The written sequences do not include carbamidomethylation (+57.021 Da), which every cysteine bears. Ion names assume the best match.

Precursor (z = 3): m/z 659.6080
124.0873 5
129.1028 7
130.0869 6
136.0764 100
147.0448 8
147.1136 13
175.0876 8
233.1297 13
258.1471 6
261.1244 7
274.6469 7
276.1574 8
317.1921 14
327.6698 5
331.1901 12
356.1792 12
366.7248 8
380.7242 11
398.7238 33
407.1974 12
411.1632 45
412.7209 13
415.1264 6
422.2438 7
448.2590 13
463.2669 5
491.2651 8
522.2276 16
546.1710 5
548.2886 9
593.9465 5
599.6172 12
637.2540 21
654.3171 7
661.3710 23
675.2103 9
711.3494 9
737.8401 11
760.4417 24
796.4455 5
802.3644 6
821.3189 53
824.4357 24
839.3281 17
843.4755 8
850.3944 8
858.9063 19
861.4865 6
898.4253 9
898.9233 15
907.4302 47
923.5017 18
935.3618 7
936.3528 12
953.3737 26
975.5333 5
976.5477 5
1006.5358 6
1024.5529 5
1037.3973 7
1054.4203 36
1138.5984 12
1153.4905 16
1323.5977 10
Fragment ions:
147.1136	y1
422.2438	y4
491.2651	y5
327.6698	y6^2
711.3494	y7
356.1792	y7^2
129.1028	y1-18
130.0869	y1-17
136.0764	Imm-Y
Peptide call: CACSNHEPYFGYS(-h2o)GAFK (0.40)
Neutral mass: 1975.802 Da

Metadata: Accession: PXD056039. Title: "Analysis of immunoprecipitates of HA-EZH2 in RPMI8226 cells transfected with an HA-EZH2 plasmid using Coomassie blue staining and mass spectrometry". In terms of species, the sample is from Homo sapiens. The study seeks proteins that interact with EZH2 in the multiple myeloma cell line RPMI8226. Cells transfected with HA-tagged EZH2 were immunoprecipitated with an anti-HA antibody, the precipitate separated by SDS-PAGE, and stained bands analysed by LC-MS/MS; the two runs appear to be search results for bands containing EZH2 and AP2alpha. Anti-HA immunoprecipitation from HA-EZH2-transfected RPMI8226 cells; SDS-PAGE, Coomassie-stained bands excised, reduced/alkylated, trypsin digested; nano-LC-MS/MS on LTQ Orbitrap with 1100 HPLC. The sample: strain: RPMI8226; material: myeloma cell line immunoprecipitate; genotype: transfected with HA-EZH2 plasmid; treatment: anti-HA immunoprecipitation (bait HA-EZH2); extract: anti-HA immunoprecipitate, SDS-PAGE gel band, trypsin digest. enzyme=trypsin. Mass spectrometer LTQ Orbitrap, fragmentation HCD.